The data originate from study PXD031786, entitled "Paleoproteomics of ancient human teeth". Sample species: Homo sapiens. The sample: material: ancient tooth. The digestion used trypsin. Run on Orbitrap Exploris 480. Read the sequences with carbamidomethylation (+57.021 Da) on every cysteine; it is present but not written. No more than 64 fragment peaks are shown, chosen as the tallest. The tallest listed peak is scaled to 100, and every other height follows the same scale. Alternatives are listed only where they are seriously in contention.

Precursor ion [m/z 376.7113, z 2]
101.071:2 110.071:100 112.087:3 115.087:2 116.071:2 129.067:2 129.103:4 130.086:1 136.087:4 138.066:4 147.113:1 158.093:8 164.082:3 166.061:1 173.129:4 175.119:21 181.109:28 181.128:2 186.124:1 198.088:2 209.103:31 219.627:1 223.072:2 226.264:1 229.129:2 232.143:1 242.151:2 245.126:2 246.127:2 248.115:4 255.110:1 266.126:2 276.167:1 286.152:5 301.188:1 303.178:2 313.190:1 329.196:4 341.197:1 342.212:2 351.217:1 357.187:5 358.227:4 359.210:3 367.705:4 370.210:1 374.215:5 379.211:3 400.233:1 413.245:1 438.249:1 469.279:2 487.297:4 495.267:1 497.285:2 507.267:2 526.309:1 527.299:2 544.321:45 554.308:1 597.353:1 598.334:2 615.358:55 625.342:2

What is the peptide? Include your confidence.
1. HAGLAGAR	99%

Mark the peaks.
  175.12 y1
  303.18 y3
  374.22 y4
  487.30 y5
  544.32 y6
  615.36 y7
  209.10 b2
  266.13 b3
  379.21 b4
  507.27 b6
  158.09 y1-NH3
  229.13 y2-NH3
  286.15 y3-NH3
  357.19 y4-NH3
  527.30 y6-NH3
  598.33 y7-NH3
  248.12 b3-H2O
  181.11 a2
  351.22 a4
  367.71 p-H2O²⁺
  101.07 AG-CO internal
  129.07 AG internal
  242.15 AGL internal
  313.19 AGLA internal
  110.07 imm H
  112.09 imm R-NH3